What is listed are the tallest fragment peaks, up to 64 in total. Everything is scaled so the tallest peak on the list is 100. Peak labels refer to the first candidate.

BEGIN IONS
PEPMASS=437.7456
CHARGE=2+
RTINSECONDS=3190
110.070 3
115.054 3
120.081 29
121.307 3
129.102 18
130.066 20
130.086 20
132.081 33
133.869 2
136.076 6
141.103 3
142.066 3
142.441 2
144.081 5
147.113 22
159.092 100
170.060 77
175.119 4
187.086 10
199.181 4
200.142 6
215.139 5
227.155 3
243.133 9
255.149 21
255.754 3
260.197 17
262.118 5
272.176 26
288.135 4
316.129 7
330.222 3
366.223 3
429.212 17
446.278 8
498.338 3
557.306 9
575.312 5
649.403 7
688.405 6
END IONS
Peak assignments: immonium W at 159.092 | y(1) at 175.119 | a(2) at 288.135 | b(2) at 316.129 | b(3) at 429.212 | y(4) at 446.278 | y(6) at 688.405
Peptide candidates: {"WELIASR": "90%"}
PTMs: none
Chemical formula: C40H63N11O11
Matched intensity: 27%
Bonds covered: 4 of 6
Observed mass: 873.477 Da
Residues the ladder does not order: I4-S6

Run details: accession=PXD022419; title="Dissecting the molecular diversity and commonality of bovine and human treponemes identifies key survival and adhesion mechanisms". Experimental condition: organism: Treponema pedis; material: cell pellet. Peptides were produced with trypsin as the protease. Instrument | Q Exactive.